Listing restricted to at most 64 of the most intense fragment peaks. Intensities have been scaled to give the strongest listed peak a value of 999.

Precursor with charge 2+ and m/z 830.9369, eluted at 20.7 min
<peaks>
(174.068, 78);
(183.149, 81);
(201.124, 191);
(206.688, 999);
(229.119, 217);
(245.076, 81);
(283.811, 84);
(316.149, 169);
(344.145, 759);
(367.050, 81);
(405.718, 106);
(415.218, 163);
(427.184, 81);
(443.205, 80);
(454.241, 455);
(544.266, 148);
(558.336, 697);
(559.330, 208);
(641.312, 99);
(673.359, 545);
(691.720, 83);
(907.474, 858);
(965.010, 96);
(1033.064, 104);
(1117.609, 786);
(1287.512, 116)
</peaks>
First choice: VEDVTPIPHDGTRPK, 0.99
Elemental formula: C72H117N21O24; Calculated monoisotopic mass: 1659.8580 Da; Error: +0.7 ppm; Intensity explained: 69%; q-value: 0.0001; Precursor neutral mass: 1659.859 Da
Fragment ions: 558.336 y5+ | 673.359 y6+ | 405.718 y7++ | 907.474 y8+ | 454.241 y8++ | 1117.609 y10+ | 229.119 b2+ | 344.145 b3+ | 544.266 b5+ | 641.312 b6+ | 201.124 a2+ | 316.149 a3+ | 245.076 internal ED

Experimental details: The sample material stems from Pyrococcus furiosus. The sample: material: His-tag affinity eluate from cell lysate; genotype: His-tagged rpoD (RNA polymerase subunit D); treatment: pulldown bait: His-tagged RNA polymerase; time: 12 hours growth; medium: half-strength SME with yeast extract, peptone, pyruvate; setting: 95 °C, anaerobic. The proteins underwent trypsin digestion. The mass spectrometer used for acquisition was Q Exactive HF.